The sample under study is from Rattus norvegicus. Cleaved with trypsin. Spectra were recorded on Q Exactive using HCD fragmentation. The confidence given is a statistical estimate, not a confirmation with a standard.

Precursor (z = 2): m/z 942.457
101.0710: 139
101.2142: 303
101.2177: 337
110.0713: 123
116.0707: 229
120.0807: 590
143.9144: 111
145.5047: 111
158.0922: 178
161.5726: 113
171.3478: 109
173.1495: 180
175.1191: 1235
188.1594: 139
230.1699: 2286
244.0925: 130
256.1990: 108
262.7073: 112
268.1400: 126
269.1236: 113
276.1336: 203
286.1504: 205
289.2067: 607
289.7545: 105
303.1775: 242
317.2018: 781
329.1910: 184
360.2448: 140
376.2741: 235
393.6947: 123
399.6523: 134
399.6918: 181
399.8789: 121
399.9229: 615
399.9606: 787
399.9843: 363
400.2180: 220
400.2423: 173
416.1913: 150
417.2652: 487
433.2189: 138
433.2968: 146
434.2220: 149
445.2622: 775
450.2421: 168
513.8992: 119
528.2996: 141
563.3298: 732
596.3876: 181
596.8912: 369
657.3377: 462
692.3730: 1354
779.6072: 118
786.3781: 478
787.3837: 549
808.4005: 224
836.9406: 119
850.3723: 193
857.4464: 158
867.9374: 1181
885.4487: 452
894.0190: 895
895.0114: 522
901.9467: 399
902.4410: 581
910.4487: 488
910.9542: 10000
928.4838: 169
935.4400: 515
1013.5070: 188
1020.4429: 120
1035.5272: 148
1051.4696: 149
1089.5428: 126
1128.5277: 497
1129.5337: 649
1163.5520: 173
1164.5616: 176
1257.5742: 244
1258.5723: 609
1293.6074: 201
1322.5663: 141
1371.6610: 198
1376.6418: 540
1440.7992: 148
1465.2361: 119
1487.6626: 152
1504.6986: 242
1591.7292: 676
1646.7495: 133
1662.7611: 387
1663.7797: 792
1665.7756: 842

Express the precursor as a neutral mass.
The expression (m/z − 1.00728) × 2 evaluates to 1882.899 Da.

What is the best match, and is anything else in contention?
[+229.1629]-SQM[+15.9949]EEVQDELFQR (firm, 99%)

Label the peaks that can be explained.
immonium Q 101.0710; immonium F 120.0807; y1-NH3 158.0922; y1 175.1191; cleaved tag 230.1699; y2-NH3 286.1504; a1 289.2067; y2 303.1775; b1 317.2018; a2 417.2652; y3-NH3 433.2189; b2 445.2622; y3 450.2421; b3-CH4SO 528.2996; y4 563.3298; b4-CH4SO 657.3377; y5 692.3730; b5-CH4SO 786.3781; b5 850.3723; b6-CH4SO 885.4487; p-CH4SO++ 910.4487; y7 935.4400; b7-CH4SO 1013.5070; y9 1163.5520; y9 isotope 1164.5616; b9-CH4SO 1257.5742

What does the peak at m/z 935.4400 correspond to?
The peak at m/z 935.4400 is assigned to y7, which represents the last 7 residues (QDELFQR), charge 1+.

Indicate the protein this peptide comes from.
Epidermal growth factor receptor kinase substrate 8 (Eps8, F1M3L7), residues 685 to 697 (other genes whose proteins hold it: 1).

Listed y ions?
y1, y2, y3, y4, y5, y7 and y9.